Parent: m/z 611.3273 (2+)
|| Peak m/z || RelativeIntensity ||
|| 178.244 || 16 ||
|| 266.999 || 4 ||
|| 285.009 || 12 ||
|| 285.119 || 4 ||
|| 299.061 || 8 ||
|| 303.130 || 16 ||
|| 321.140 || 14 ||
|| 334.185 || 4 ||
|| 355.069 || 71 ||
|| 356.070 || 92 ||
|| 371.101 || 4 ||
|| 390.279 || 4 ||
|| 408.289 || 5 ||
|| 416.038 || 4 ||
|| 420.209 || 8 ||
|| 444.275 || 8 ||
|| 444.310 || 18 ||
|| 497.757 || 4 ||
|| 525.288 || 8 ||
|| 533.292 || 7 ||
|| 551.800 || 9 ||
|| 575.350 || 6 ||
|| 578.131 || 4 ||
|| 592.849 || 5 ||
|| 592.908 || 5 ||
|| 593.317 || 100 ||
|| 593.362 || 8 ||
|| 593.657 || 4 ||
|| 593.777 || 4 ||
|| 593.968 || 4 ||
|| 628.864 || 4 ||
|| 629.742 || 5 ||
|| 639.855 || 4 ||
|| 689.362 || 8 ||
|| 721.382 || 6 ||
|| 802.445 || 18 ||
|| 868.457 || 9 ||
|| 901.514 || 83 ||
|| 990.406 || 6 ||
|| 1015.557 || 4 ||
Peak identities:
321.140,y4
420.209,y5
533.292,y6
689.362,b6
802.445,b7
901.514,b8
1015.557,b10
551.800,b11++
303.130,y4-H2O
334.185,a3
Candidates, best first: {"[-17.0265]-QIHDIVLVGGST": 0.55, "[-17.0265]-QIHDLVLVGGST": 0.35}
The sequence fits with Ile and with Leu.

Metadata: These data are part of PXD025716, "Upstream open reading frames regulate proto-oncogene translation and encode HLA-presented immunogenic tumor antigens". The sample derives from Homo sapiens. No protease digestion was performed before the peptides were measured. Peptide fragmentation: CID.